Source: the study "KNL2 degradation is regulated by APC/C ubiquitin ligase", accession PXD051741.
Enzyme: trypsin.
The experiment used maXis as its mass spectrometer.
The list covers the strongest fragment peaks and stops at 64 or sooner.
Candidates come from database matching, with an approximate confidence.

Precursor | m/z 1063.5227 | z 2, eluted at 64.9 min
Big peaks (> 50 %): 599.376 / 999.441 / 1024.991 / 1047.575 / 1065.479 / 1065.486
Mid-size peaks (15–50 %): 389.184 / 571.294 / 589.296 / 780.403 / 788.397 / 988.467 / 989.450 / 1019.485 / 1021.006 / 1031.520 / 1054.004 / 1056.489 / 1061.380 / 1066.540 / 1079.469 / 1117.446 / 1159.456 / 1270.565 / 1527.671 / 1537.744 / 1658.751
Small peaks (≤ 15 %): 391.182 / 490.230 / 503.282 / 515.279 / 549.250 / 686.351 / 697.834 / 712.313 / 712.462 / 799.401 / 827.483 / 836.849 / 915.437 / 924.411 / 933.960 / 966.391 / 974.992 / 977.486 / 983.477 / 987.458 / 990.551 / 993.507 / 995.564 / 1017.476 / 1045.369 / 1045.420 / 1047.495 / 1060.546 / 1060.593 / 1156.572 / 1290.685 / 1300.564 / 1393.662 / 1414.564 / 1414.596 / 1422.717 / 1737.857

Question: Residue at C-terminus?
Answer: K, that is, lysine.

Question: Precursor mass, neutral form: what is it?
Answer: 2125.031 Da; that is (m/z − 1.00728) times 2.

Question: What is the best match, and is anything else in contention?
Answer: M(+15.99)LQTVDDM(+15.99)LGYDIPELLK 0.99

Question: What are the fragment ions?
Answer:
599.376: y(5)
712.462: y(6)
827.483: y(7)
990.551: y(8)
1047.575: y(9)
1422.717: y(12)
1537.744: y(13)
1737.857: y(15)
389.184: b(3)
490.230: b(4)
589.296: b(5)
966.391: b(8)
1079.469: b(9)
1414.596: b(12)
1527.671: b(13)
515.279: y(9)-H2O++
1290.685: y(11)-NH3
571.294: b(5)-H2O
1031.520: p-CH4SO++